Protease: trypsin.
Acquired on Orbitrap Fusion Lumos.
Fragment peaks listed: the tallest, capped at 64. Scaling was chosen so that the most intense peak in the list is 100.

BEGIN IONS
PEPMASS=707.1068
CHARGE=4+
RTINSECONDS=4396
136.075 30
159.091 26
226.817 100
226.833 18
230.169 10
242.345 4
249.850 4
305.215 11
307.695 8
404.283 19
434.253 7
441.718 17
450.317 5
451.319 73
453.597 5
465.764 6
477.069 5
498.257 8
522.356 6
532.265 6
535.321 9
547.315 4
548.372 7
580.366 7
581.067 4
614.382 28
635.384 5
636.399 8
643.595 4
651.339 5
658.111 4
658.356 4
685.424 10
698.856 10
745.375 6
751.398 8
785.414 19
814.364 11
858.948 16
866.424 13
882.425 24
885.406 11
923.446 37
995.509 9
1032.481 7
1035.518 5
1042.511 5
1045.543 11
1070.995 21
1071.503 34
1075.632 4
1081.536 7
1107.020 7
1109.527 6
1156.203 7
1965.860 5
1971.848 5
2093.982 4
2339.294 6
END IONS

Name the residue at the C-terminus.
Lysine, written K.

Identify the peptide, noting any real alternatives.
(tmtpro)-VMTDN(deam)GWFAARPSGTEDAYK(tmtpro)
How sure: 0.99

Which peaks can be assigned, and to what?
ion	m/z
y1	451.319
y2	614.382
y2^2	307.695
y3	685.424
y12^2	785.414
y13^2	858.948
b1	404.283
b2	535.321
b4	751.398
b5	866.424
b6	923.446
b7	1109.527
b17^2	1070.995
a7	1081.536
immonium Y	136.075
immonium W	159.091
cleaved tag	305.215
b17^2 isotope	1071.503

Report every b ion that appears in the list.
b1, b2, b4, b5, b6, b7 and b17.

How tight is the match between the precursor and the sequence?
Theoretical m/z 707.1070; mass error -0.2 ppm.

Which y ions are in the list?
y1, y2, y3, y12 and y13.